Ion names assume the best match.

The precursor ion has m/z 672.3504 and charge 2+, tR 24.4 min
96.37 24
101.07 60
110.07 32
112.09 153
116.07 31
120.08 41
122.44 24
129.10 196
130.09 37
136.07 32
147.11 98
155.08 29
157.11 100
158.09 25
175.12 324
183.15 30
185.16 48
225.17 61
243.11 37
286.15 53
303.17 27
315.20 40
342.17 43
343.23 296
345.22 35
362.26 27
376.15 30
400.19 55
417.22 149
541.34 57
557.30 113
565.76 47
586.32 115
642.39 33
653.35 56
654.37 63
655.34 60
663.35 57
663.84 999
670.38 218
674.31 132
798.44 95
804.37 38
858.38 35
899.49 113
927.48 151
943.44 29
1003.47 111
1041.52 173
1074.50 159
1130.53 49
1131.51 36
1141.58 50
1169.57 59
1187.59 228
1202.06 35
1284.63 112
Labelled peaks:
mz,ion
175.12,y1 +R
303.17,y2 +Q
417.22,y3 +N
674.31,y5 +QE
1003.47,y8 +SLE
1074.50,y9 +A
1187.59,y10 +L
541.34,b5
670.38,b6 +E
798.44,b7 +Q
927.48,b8 +E
1041.52,b9 +N
1169.57,b10 +Q
157.11,y1-H2O
158.09,y1-NH3
286.15,y2-NH3
400.19,y3-NH3
653.35,b6-NH3
899.49,a8
1141.58,a10
663.35,prec-H2O++
663.84,prec-NH3++
243.11,internal NQ
101.07,imm Q
112.09,imm R-NH3
Suggested sequence: RLASLEQENQR 90%
Mods: none
Chemical formula: C54H94N20O20
Bond coverage: 9 of 10
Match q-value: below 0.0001
Organism: Mytilus edulis
Neutral mass: 1342.686 Da
Order taken from the database: S4-L5

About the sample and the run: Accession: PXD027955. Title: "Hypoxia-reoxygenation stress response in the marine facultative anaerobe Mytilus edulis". Sample organism: Mytilus edulis. The sample: material: digestive gland mitochondria; extract: phosphoprotein enrichment; treatment: hypoxia-reoxygenation (10 min anoxia, 15 min reoxygenation). Protease: trypsin. Measurements were performed with Q Exactive as the instrument.